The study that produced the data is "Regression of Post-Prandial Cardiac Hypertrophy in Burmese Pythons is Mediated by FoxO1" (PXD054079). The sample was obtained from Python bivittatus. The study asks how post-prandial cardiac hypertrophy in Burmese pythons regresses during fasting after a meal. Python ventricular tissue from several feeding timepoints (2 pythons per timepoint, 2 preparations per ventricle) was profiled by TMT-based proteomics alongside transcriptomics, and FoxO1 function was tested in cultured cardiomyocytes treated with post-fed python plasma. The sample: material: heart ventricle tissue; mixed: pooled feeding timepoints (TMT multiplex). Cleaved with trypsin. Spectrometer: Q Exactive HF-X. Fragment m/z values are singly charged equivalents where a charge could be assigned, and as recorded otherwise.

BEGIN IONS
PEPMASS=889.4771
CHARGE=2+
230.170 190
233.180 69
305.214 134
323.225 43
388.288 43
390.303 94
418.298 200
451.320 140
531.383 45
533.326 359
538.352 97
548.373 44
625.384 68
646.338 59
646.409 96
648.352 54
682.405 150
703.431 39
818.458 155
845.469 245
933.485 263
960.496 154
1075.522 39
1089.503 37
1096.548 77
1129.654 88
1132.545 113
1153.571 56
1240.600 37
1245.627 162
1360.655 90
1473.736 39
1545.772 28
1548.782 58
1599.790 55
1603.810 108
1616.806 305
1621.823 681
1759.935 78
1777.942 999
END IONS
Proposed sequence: [+304.2071]-LDLGDDYGSSK[+304.2071] - 0.99
Precursor error: +0.3 ppm
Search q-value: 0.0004
Organism: Python bivittatus
Neutral mass: 1776.940 Da
Residues whose order the peaks leave open: none
Peak assignments: [(1777.942, "precursor"), (533.326, "b2"), (933.485, "b6"), (845.469, "y5"), (418.298, "b1"), (1245.627, "y9"), (818.458, "b5"), (960.496, "y6"), (682.405, "y4"), (451.320, "y1"), (305.214, "intact tag"), (1132.545, "y8"), (538.352, "y2"), (646.409, "b3"), (390.303, "a1"), (1360.655, "y10"), (1096.548, "b7"), (625.384, "y3"), (1153.571, "b8"), (1075.522, "y7"), (703.431, "b4"), (1240.600, "b9")]